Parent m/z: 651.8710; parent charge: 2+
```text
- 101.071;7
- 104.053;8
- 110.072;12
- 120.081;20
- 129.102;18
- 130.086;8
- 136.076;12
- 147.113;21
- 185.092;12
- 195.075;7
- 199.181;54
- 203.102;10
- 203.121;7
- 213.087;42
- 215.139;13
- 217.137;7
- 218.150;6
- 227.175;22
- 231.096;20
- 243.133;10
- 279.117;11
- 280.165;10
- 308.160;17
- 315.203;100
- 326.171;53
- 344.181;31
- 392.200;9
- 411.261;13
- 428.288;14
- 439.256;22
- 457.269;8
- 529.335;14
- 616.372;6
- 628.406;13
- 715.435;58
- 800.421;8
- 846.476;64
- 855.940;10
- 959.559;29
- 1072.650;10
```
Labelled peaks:
147.113	y1+
218.150	y2+
315.203	y3+
428.288	y4+
529.335	y5+
628.406	y6+
715.435	y7+
846.476	y8+
959.559	y9+
1072.650	y10+
231.096	b2+
344.181	b3+
457.269	b4+
129.102	y1-H2O+
130.086	y1-NH3+
411.261	y4-NH3+
213.087	b2-H2O+
326.171	b3-H2O+
439.256	b4-H2O+
203.102	a2+
199.181	int(LL-CO)
215.139	int(TL)
227.175	int(LL)
104.053	Imm-M
Assignment: ETLLMSVTLPAK (secure)
Elemental formula: C58H103N13O18S
Precursor error: +0.7 ppm
Explained intensity: 80%
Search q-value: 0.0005
Protein match: Regucalcin (PSYICH_LOCUS5830, A0A9P0G9P1)
Taxon: Psylliodes chrysocephalus
Precursor neutral mass: 1301.727 Da

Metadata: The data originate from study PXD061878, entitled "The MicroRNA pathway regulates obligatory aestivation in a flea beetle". Derived from Psylliodes chrysocephalus. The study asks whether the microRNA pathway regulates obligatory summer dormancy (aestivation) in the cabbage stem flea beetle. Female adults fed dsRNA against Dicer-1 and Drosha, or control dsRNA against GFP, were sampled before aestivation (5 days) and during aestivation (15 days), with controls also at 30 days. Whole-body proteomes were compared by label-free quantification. The proteins had been digested by trypsin. Data were collected with HCD fragmentation on Q Exactive.